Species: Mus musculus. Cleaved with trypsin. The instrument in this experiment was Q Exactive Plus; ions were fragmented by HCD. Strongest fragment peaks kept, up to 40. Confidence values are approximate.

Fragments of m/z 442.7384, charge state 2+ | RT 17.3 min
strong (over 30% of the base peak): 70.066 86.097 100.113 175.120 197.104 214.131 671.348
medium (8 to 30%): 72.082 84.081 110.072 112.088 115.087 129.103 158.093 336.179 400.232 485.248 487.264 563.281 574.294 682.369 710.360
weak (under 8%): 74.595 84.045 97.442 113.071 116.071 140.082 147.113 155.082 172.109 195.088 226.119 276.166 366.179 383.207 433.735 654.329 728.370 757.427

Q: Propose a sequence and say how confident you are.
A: GRPSSPQR [secure]

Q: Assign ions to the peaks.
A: 70.066 imm(P); 84.045 imm(Q-NH3); 112.088 imm(R-NH3); 158.093 y1-NH3; 175.120 y1; 197.104 b2-NH3; 214.131 b2; 226.119 int PQ; 336.179 y6++; 383.207 y3-NH3; 400.232 y3; 433.735 precursor-H2O++; 485.248 b5; 487.264 y4; 574.294 y5; 654.329 y6-NH3; 671.348 y6; 682.369 a7; 710.360 b7